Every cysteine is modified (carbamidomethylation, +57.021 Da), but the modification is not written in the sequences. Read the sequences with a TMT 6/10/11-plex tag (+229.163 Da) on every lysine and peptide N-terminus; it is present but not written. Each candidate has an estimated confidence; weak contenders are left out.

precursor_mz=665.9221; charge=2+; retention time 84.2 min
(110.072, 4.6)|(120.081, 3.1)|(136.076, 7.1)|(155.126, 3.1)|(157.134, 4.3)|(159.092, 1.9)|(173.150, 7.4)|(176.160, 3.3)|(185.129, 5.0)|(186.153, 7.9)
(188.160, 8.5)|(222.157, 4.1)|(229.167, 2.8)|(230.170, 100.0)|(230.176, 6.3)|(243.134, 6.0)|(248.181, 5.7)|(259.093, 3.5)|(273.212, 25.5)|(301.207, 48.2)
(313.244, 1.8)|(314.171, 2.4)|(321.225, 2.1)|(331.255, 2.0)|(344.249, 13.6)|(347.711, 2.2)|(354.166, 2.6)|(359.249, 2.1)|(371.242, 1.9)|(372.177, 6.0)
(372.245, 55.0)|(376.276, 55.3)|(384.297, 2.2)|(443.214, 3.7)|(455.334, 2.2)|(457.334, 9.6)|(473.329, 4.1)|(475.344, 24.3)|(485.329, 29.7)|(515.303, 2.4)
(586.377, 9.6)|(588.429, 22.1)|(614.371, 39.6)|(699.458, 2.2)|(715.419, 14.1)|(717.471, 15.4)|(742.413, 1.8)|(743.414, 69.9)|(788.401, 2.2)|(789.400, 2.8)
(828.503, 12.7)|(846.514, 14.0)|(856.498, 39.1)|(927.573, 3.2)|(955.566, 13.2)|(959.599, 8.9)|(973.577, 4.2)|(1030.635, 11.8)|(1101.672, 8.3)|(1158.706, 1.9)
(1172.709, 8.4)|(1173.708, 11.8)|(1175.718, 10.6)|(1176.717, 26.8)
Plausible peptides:
- AALEELVK: 99%
Mods: only the fixed ones | Calculated mass: 1329.8273 Da | Precursor mass error: +1.7 ppm | Explained intensity: 80% | Cleavages seen: 7 of 7 | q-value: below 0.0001 | Protein: Histidine--tRNA ligase, cytoplasmic (HARS1, P12081) | Residues: 5-12 | Species: Homo sapiens | Observed mass: 1329.830 Da | Stretches of unproven order: none
What each peak is: 376.276 -> y1+; 475.344 -> y2+; 588.429 -> y3+; 717.471 -> y4+; 846.514 -> y5+; 959.599 -> y6+; 1030.635 -> y7+; 301.207 -> b1+; 372.245 -> b2+; 485.329 -> b3+; 614.371 -> b4+; 743.414 -> b5+; 856.498 -> b6+; 955.566 -> b7+; 359.249 -> y1-NH3+; 699.458 -> y4-H2O+; 828.503 -> y5-H2O+; 273.212 -> a1+; 344.249 -> a2+; 457.334 -> a3+; 586.377 -> a4+; 715.419 -> a5+; 927.573 -> a7+; 157.134 -> internal-AL-CO; 185.129 -> internal-AL; 243.134 -> internal-LE; 259.093 -> internal-EE; 314.171 -> internal-ALE; 354.166 -> internal-LEE-H2O; 372.177 -> internal-LEE; 443.214 -> internal-ALEE; 230.170 -> intact tag

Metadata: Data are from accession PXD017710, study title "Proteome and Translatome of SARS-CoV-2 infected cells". The sample derives from Homo sapiens. Experimental condition: run type: fraction series; material: cells; fraction: 4. Proteins were cut into peptides with trypsin. Run on Q Exactive HF, fragmented with HCD.